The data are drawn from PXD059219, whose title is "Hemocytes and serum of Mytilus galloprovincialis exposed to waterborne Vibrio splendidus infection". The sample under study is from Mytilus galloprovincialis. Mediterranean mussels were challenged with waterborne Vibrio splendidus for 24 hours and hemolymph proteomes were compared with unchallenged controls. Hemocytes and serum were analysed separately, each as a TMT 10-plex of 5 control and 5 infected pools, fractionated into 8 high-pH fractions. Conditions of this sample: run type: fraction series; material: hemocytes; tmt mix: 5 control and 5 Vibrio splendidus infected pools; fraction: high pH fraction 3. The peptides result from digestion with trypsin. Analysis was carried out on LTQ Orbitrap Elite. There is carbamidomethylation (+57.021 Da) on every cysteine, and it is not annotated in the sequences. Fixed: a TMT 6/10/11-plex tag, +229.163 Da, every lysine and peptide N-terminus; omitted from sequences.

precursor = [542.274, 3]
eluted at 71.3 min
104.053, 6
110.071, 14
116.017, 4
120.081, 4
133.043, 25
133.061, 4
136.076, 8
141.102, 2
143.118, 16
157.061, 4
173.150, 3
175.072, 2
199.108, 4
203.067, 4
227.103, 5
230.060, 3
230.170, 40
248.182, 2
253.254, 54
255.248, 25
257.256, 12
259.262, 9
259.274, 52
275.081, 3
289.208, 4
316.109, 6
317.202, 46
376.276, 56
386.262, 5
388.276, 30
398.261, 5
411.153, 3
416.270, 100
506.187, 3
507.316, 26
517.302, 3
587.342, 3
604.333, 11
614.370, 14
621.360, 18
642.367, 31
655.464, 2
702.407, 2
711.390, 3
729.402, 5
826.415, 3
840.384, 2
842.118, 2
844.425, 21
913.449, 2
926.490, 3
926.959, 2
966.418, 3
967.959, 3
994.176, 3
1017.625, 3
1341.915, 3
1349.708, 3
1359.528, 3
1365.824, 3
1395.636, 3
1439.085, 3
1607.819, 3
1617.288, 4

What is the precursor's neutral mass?
1623.800 Da = 3 × (m/z − 1.00728).

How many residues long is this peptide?
10 amino acid residues.

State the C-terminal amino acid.
Lysine, i.e. K.

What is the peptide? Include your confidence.
SVPESDCNMK - 0.99

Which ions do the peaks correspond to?
immonium M (104.053), immonium C(cam) (133.043), int SD-28 (175.072), int PE-28 (199.108), int SD (203.067), int PE (227.103), whole tag (230.170), int CN (275.081), a(1) (289.208), b(1) (317.202), y(1) (376.276), a(2) (388.276), b(2)-18 (398.261), b(2) (416.270), y(2) (507.316), y(3)-17 (604.333), a(4) (614.370), y(3) (621.360), b(4) (642.367), b(5)-18 (711.390), b(5) (729.402), b(6)-18 (826.415), b(6) (844.425), y(6)-17 (966.418)

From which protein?
WSC domain-containing protein (AM593_09035, A0A3L5TS35), residues 96 to 105.

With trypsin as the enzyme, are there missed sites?
No, none.

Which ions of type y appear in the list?
y1, y2 and y3.